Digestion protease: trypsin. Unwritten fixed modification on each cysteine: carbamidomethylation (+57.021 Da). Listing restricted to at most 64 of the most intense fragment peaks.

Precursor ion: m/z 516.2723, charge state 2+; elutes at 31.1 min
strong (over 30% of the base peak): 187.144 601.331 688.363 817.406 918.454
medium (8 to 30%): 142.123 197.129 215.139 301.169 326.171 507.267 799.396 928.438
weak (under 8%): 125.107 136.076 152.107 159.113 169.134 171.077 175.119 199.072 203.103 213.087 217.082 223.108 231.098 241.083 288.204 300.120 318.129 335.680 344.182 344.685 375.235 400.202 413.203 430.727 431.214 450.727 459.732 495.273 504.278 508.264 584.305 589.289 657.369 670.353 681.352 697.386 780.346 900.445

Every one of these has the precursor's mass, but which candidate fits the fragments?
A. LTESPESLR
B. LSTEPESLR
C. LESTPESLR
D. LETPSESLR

The answer is LTESPESLR, option A.

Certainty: 0.99
Marked peaks:
- 175.119: y1
- 288.204: y2
- 375.235: y3
- 504.278: y4
- 601.331: y5
- 301.169: y5(2+)
- 688.363: y6
- 344.685: y6(2+)
- 817.406: y7
- 918.454: y8
- 459.732: y8(2+)
- 215.139: b2
- 344.182: b3
- 431.214: b4
- 584.305: y5-NH3
- 670.353: y6-H2O
- 335.680: y6-H2O(2+)
- 799.396: y7-H2O
- 400.202: y7-H2O(2+)
- 900.445: y8-H2O
- 450.727: y8-H2O(2+)
- 197.129: b2-H2O
- 326.171: b3-H2O
- 413.203: b4-H2O
- 187.144: a2
- 507.267: prec-H2O(2+)
- 199.072: ES-H2O internal
- 203.103: TE-CO internal
- 213.087: TE-H2O internal
- 217.082: ES internal
- 231.098: TE internal
- 300.120: TES-H2O internal
- 318.129: TES internal